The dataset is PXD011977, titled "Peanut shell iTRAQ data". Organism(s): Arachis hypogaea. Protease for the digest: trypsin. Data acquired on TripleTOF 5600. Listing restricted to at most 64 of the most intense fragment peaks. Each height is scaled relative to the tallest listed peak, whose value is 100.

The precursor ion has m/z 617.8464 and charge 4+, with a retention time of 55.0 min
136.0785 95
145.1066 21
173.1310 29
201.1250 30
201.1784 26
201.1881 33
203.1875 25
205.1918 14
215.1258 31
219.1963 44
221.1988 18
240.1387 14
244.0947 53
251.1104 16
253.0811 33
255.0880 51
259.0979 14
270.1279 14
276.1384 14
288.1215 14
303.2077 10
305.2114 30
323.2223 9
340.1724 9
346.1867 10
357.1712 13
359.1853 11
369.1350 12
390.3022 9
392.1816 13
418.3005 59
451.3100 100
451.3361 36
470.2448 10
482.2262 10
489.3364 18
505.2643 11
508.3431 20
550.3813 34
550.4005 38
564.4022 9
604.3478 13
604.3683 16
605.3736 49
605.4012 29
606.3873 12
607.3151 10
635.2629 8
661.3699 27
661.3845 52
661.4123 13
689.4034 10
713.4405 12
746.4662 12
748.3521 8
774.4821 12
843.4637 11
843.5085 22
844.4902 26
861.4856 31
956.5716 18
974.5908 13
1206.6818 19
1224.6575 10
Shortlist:
1) [iTRAQ8plex]-LADGISLYSIATDMYVK[iTRAQ8plex]	confident
Monoisotopic mass: 2467.3494 Da | Precursor mass error: +2.9 ppm | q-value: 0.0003 | Organism: Arachis hypogaea | Order taken from the database: I5-S6, Y8-S9, I10-D13
Peak assignments: {"451.3100": "y1", "550.3813": "y2", "713.4405": "y3", "844.4902": "y4", "418.3005": "b1", "489.3364": "b2", "604.3683": "b3", "661.3845": "b4", "861.4856": "b6", "974.5908": "b7", "1224.6575": "b9", "956.5716": "b7-18", "1206.6818": "b9-18", "390.3022": "a1", "244.0947": "internal-ADG", "288.1215": "internal-ATD", "136.0785": "Y immonium", "305.2114": "tag ion"}